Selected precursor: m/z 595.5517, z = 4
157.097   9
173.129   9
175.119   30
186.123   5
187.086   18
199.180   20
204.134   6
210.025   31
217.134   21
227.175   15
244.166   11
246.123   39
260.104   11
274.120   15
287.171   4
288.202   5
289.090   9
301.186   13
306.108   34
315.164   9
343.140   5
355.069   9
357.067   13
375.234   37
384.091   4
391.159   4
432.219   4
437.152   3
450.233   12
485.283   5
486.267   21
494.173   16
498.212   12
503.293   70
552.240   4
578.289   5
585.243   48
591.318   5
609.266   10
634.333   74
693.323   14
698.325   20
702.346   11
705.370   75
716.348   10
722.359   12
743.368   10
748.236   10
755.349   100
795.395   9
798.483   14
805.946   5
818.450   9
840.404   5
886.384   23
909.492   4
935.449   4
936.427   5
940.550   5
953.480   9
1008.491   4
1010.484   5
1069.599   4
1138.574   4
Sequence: GTKYQDFLGKEYMIAMQSLR
Chance of being right: 0.99
PTMs: none; Molecular formula: C106H167N27O31S2; Calculated monoisotopic mass: 2378.1763 Da; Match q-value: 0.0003
Fragment annotation:
- y1, 175.119
- b3, 287.171
- y2, 288.202
- internal GKE, 315.164
- y3, 375.234
- internal QDF, 391.159
- b4-H2O, 432.219
- b4, 450.233
- y4-H2O, 485.283
- y4-NH3, 486.267
- y4, 503.293
- b5, 578.289
- y5, 634.333
- b6, 693.323
- y6, 705.370
- y7, 818.450
- b8-H2O, 935.449
- b8, 953.480
- b9, 1010.484
- b10, 1138.574

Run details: Organism(s): Salmo salar. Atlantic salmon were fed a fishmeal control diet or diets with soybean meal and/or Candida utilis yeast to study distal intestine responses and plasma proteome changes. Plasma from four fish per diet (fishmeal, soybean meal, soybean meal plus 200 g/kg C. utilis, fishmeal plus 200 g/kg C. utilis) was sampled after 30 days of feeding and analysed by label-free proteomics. Sample conditions: material: blood plasma. Proteins were subjected to digestion with trypsin. Instrument: Q Exactive.